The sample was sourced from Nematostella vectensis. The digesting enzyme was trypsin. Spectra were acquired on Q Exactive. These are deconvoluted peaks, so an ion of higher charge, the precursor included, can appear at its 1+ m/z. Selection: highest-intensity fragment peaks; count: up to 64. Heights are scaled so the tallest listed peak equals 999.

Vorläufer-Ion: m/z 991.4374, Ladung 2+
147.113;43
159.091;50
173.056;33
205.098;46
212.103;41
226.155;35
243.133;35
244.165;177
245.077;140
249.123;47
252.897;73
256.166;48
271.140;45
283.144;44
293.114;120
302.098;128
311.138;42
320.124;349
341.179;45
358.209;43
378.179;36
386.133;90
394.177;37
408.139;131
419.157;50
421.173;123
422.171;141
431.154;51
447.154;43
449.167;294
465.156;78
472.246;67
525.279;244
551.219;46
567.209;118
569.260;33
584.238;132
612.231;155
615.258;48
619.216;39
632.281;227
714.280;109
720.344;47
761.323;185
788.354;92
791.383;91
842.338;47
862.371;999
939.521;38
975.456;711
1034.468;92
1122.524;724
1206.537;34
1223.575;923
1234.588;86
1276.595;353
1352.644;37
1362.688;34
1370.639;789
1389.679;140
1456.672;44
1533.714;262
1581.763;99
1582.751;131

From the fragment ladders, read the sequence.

The neutral mass of the precursor (m/z 991.4374, 2+) is 1980.860 Da.

Reading from the C-terminal end, the y series starts at water plus a proton (19.018):
y1 147.113: +128.095 = K
y2 244.165: +97.052 = P
y3 358.209: +114.044 = N
y4 472.246: +114.037 = N
y5 632.281: +160.035 = C(+57.02)
y6 761.323: +129.042 = E
y7 862.371: +101.048 = T
y8 975.456: +113.085 = L/I
y9 1122.524: +147.068 = F
y10 1223.575: +101.051 = T
y11 1370.639: +147.064 = F
y12 1533.714: +163.075 = Y
Step from the final y ion to the whole peptide (MH+): 448.15 = residues not identified by this step

b series, N-terminal residue first, counted from a proton (1.007):
b2 205.098: +204.091 = a gap, perhaps F + G
b3 320.124: +115.026 = D
b4 449.167: +129.043 = E
b5 612.231: +163.064 = Y

Partial sequence: <gap 204.091>DEYFTFLTEC[Carbamidomethyl]NNPK. Read L as L or I.

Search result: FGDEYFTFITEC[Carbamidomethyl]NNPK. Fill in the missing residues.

FG accounts for the 204.091 gap (calc. 204.090).
Calculated mass 1980.856 Da; observed 1980.860 Da.

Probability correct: 0.99
Annotated peaks:
147.113,y1
244.165,y2
358.209,y3
472.246,y4
632.281,y5
761.323,y6
862.371,y7
975.456,y8
1122.524,y9
1223.575,y10
1370.639,y11
1533.714,y12
205.098,b2
320.124,b3
449.167,b4
612.231,b5
226.155,y2-H2O
341.179,y3-NH3
615.258,y5-NH3
1206.537,y10-NH3
431.154,b4-H2O
842.338,b7-H2O
421.173,a4
584.238,a5
173.056,internal-GD
212.103,internal-NP
245.077,internal-DE
249.123,internal-FT
283.144,internal-YF-CO
293.114,internal-EY
302.098,internal-GDE
311.138,internal-YF
408.139,internal-DEY